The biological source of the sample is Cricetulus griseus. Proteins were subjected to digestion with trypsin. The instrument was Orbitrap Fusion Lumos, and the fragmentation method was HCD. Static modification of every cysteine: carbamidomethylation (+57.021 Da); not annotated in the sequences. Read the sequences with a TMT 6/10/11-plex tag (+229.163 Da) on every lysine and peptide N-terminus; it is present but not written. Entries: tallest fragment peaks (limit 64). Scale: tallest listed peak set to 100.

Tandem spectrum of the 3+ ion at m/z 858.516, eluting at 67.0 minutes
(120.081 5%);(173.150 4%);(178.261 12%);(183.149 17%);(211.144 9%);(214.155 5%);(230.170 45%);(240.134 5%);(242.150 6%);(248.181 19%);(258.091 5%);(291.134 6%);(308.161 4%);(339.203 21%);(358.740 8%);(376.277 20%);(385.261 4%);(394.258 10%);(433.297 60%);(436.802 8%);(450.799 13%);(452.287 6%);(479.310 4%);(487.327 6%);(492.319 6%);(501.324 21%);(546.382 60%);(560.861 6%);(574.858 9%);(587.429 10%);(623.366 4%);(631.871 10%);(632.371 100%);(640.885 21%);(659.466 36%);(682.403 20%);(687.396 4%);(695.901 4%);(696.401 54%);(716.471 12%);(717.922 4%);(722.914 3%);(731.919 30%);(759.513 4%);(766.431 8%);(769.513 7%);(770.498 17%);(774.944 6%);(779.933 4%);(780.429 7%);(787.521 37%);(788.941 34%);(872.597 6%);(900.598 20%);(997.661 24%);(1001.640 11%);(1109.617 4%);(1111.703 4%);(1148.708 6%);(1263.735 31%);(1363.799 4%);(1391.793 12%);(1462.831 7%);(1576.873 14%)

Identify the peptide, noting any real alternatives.
KEALTFDQANPIQILGK
Estimated probability: 0.99
Runners-up: none close

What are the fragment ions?
632.371: b7++, 433.297: y2+, 546.382: y3+, 696.401: b8++, 230.170: intact tag, 659.466: y4+, 788.941: b10++, 1263.735: b7+, 731.919: b9++, 997.661: y7+, 339.203: PIQ internal, 501.324: b5++, 376.277: y1+, 900.598: b4+, 770.498: y5-NH3+, 183.149: PI-CO internal, 1576.873: b10+, 450.799: b4++, 716.471: b2+, 1391.793: b8+, 1001.640: b5+, 394.258: b3++, 587.429: b1+, 574.858: b6++, 211.144: PI internal, 358.740: b2++, 780.429: b10-NH3++, 1462.831: b9+, 242.150: IQ internal, 452.287: PIQI internal, 1148.708: b6+, 492.319: b5-H2O++, 872.597: a4+, 120.081: imm. F, 214.155: IQ-CO internal, 687.396: b8-H2O++, 1111.703: y8+, 759.513: a3+, 779.933: b10-H2O++, 1363.799: a8+, 623.366: b7-H2O++, 722.914: b9-H2O++

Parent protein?
Phospholipase A-2-activating protein (Plaa, G3HH63), residues 538 to 554.